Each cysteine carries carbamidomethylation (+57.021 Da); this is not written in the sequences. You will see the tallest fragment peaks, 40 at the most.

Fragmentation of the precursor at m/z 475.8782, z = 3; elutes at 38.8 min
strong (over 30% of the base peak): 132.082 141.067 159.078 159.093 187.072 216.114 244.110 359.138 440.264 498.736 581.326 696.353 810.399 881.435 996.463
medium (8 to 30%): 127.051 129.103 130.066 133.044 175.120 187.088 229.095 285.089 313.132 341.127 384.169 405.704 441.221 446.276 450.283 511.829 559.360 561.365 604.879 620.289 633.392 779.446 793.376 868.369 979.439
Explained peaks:
129.103,y1-H2O
159.078,a2
159.093,Imm-W
187.072,b2
216.114,internal GW-CO
244.110,internal GW
359.138,internal N(+0.98)GW
405.704,y6++
441.221,y7++
450.283,y3
498.736,y8++
581.326,y4
620.289,y10++
696.353,y5
793.376,y6-NH3
810.399,y6
881.435,y7
979.439,y8-NH3
996.463,y8
Suggested sequence: AN(+0.98)GWDANDMFRK
Est. probability: 98%
PTMs: deamidation on N2
Error: -1.1 ppm
Intensity explained: 62%
Protein match: Ataxin-2-like protein (LOC113495904, A0A7E5VQT9)
Precursor neutral mass: 1424.613 Da

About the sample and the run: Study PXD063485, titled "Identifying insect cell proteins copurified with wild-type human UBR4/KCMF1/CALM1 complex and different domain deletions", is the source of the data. The sample under study is from Trichoplusia ni. Sample details: strain: High Five cells; material: purified recombinant human UBR4/KCMF1/CALM1 complex with copurified insect proteins; extract: HisTrap affinity and size-exclusion purification. Peptides were produced with trypsin as the protease. Peptides were fragmented with HCD and the spectra were recorded on Orbitrap Exploris 480.